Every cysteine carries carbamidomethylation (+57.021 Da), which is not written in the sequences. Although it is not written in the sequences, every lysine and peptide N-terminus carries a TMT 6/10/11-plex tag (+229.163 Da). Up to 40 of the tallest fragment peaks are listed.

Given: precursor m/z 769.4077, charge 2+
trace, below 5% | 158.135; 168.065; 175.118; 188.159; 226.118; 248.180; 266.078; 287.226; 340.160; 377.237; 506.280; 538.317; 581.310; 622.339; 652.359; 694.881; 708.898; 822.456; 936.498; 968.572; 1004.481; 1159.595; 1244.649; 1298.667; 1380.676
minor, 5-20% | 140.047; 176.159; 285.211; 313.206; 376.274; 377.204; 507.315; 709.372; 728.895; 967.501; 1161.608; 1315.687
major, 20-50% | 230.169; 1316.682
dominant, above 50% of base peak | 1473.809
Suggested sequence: M[Oxidation]PQNLSDMK 0.99
Modified residues: oxidation on M1 | Mass error: -2.4 ppm | Intensity explained: 36% | Bond coverage: 7 of 8 | Precursor neutral mass: 1536.801 Da | Residues whose order the peaks leave open: P2-Q3
Assigned peaks: 230.169 tag ion, 507.315 y2, 1161.608 y8, 377.204 b1, 967.501 b7-CH4SO, 376.274 y1, 709.372 y4, 936.498 y6, 622.339 y3, 581.310 y8++, 822.456 y5, 652.359 b4-CH4SO, 340.160 internal PQN, 538.317 b3-CH4SO

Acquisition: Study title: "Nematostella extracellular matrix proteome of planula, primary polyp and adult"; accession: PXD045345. Sample origin: Nematostella vectensis. The digestion used trypsin. Measured on Q Exactive.